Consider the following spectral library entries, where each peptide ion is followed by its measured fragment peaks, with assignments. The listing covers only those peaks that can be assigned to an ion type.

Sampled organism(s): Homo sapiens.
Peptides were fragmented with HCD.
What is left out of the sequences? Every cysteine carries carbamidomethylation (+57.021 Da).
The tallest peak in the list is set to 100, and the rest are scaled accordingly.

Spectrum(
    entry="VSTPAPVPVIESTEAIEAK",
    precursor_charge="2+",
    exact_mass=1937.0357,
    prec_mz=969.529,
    mz=[169.0974,218.1503,266.1504,268.1651,270.1446,347.1922,365.2189,438.2340,456.2444,643.8459,741.9121,742.4174,825.9507,848.4335,867.4678,867.9758,876.4653,977.4756,1090.5619,1286.6844,1482.8009],
    y=[29,8,17,7,26,7,39,9,9,46,14,15,32,10,10,14,10,11,22,100,48],
    label=["b2-H2O","y2","int(PAP)","int(APV)","b3-H2O","y3","int(PAPV)","b5-H2O","b5","y12++","y14++","y14++ M+1","y16++","y8","y17-H2O++","y17-H2O++ M+1","y17++","y9","y10","y12","y14"]
)
Est. probability: 99%

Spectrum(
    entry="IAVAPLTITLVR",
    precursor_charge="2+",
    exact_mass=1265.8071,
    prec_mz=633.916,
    mz=[141.1031,143.1193,157.1349,169.0985,171.1143,175.1206,183.1508,185.1301,197.1302,211.1458,215.1408,242.1521,274.1901,282.1835,284.1992,294.1832,312.1942,327.2414,355.2370,387.2759,447.7958,456.8014,488.3233,492.3230,601.4075,702.4564,815.5394,912.5945,983.6321,1082.7028,1153.7410],
    y=[2,3,15,2,5,6,8,46,2,9,2,7,2,1,43,2,3,7,8,1,6,21,6,4,7,21,8,100,29,15,5],
    label=["int(AP-CO)","int(AV-CO)","a2","int(AP)","int(AV)","y1","int(PL-CO)","b2","int(LT-H2O)","int(PL)","int(LT)","int(AVA)","y2","int(APL)","b3","int(PLT-H2O)","int(PLT)","a4","b4","y3","y8-H2O++","y8++","y4","y9++","y5","y6","y7","y8","y9","y10","y11"]
)
Est. probability: 99%

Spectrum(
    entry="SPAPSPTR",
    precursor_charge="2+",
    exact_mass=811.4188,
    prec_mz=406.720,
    mz=[141.1036,157.0987,169.0989,175.1207,185.0939,199.1091,221.6260,238.1212,256.1316,279.1584,306.1638,356.1938,363.2016,373.2227,460.2558,539.2990,557.3095,611.3192,628.3468,725.3989],
    y=[11,39,9,10,49,1,2,11,22,20,1,7,2,21,17,10,100,1,35,1],
    label=["int(PA-CO)","a2","int(PA)","y1","b2","int(PT)","y4-H2O++","b3-H2O","b3","y5++","y6-NH3++","y3-NH3","y7++","y3","y4","y5-H2O","y5","y6-NH3","y6","y7"]
)
Est. probability: 99%

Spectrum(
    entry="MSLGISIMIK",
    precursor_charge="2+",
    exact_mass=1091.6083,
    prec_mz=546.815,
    mz=[129.1036,130.0873,143.1191,147.1140,171.1137,173.1296,191.0865,201.0709,201.1253,217.1386,219.0815,240.1374,245.1319,258.1470,260.1989,314.1554,332.1675,371.1792,371.2314,389.1869,391.2414,445.2527,474.2798,484.2643,502.2752,504.3241,573.3404,591.3596,684.3801,704.4462,761.4651,874.5496,943.5742,961.5823],
    y=[16,10,4,16,6,20,45,18,12,3,36,4,3,12,13,23,14,5,10,11,21,6,7,11,13,7,6,46,5,16,100,43,2,51],
    label=["y1-H2O","y1-NH3","int(LG-CO)","y1","int(LG)","int(SL-CO)","a2","b2-H2O","int(SL)","int(IM-CO)","b2","int(SLG-H2O)","int(IM)","int(SLG)","y2","b3-H2O","b3","b4-H2O","int(SLGI)","b4","y3","int(ISIM)","a5","b5-H2O","b5","y4","y5-H2O","y5","b7-H2O","y6","y7","y8","y9-H2O","y9"]
)
Est. probability: 99%

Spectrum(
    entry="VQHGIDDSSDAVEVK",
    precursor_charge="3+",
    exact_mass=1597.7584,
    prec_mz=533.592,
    mz=[110.0713,129.1019,130.0857,143.1171,147.1125,157.0601,171.1120,175.0709,195.0867,203.0657,228.1327,229.1177,231.0601,246.1806,274.1018,286.1385,300.1542,325.6653,357.2125,365.1929,375.2228,383.1795,415.1801,417.6887,422.2122,423.1981,426.6941,474.2907,507.3006,518.7178,527.7248,535.2980,545.3284,650.3303,660.3555,729.3770,747.3870,765.3497,852.3835,1054.4401,1125.4679],
    y=[9,14,8,11,22,10,6,12,8,19,7,12,13,51,7,7,11,16,30,18,29,18,19,8,16,17,12,52,7,10,12,20,73,22,100,9,66,32,20,9,8],
    label=["immonium H","y1-H2O","y1-NH3","int(GI-CO)","y1","int(SS-H2O)","int(GI)","int(SS)","int(HG)","int(DS)","b2","int(ID)","int(DD)","y2","int(SDA)","int(GID)","int(AVE)","b6++","y3-H2O","b3","y3","b7++","int(DAVE)","b8-H2O++","b4","int(HGID)","b8++","y4","a5","b10-H2O++","b10++","b5","y5","b6","y6","y7-H2O","y7","b7","b8","b10","b11"]
)
Est. probability: 99%